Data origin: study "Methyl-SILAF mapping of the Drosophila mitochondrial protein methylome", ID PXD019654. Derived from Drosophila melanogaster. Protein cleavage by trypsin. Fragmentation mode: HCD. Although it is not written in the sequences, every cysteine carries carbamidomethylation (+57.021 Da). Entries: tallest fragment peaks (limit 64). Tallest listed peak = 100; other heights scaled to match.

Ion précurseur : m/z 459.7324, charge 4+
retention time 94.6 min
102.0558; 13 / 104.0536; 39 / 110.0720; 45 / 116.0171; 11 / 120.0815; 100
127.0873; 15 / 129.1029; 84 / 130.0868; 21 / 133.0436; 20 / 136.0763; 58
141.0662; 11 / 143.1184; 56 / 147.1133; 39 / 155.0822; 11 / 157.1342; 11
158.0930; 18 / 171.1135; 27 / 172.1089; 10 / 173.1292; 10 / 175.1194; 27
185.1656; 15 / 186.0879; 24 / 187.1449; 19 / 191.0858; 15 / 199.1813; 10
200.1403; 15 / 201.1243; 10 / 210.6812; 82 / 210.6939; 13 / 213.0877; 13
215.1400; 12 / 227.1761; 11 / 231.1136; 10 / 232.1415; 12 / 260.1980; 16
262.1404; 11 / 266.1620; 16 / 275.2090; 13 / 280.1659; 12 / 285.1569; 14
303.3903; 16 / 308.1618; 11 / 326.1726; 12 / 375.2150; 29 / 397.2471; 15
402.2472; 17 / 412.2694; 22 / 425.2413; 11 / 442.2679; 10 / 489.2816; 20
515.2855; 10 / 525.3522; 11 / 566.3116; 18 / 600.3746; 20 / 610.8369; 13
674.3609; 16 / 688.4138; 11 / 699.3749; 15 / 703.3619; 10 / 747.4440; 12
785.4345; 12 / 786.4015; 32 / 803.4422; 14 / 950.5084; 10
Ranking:
1. ETLVGPCEFDYLHKK (99%)
Molecular formula: C83H126N20O25S
Precursor mass error: +4.4 ppm
Explained intensity: 38%
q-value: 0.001
Source protein: Elongation factor G, mitochondrial (mEFG1, Q9VM33)
Protein positions: 521-535
Species: Drosophila melanogaster
Assignments:
102.0558; 13 [a1] / 104.0536; 39 [none] / 110.0720; 45 [imm H] / 116.0171; 11 [none] / 120.0815; 100 [imm F]
127.0873; 15 [none] / 129.1029; 84 [y1-H2O] / 130.0868; 21 [y1-NH3] / 133.0436; 20 [imm C(cam)] / 136.0763; 58 [imm Y]
141.0662; 11 [none] / 143.1184; 56 [none] / 147.1133; 39 [y1] / 155.0822; 11 [none] / 157.1342; 11 [none]
158.0930; 18 [none] / 171.1135; 27 [none] / 172.1089; 10 [none] / 173.1292; 10 [none] / 175.1194; 27 [none]
185.1656; 15 [none] / 186.0879; 24 [none] / 187.1449; 19 [none] / 191.0858; 15 [none] / 199.1813; 10 [none]
200.1403; 15 [none] / 201.1243; 10 [none] / 210.6812; 82 [none] / 210.6939; 13 [none] / 213.0877; 13 [b2-H2O]
215.1400; 12 [none] / 227.1761; 11 [none] / 231.1136; 10 [none] / 232.1415; 12 [none] / 260.1980; 16 [none]
262.1404; 11 [none] / 266.1620; 16 [none] / 275.2090; 13 [y2] / 280.1659; 12 [none] / 285.1569; 14 [none]
303.3903; 16 [none] / 308.1618; 11 [none] / 326.1726; 12 [b3-H2O] / 375.2150; 29 [none] / 397.2471; 15 [none]
402.2472; 17 [none] / 412.2694; 22 [y3] / 425.2413; 11 [b4-H2O] / 442.2679; 10 [none] / 489.2816; 20 [none]
515.2855; 10 [none] / 525.3522; 11 [y4] / 566.3116; 18 [none] / 600.3746; 20 [none] / 610.8369; 13 [none]
674.3609; 16 [none] / 688.4138; 11 [y5] / 699.3749; 15 [none] / 703.3619; 10 [none] / 747.4440; 12 [none]
785.4345; 12 [y6-H2O] / 786.4015; 32 [none] / 803.4422; 14 [y6] / 950.5084; 10 [y7]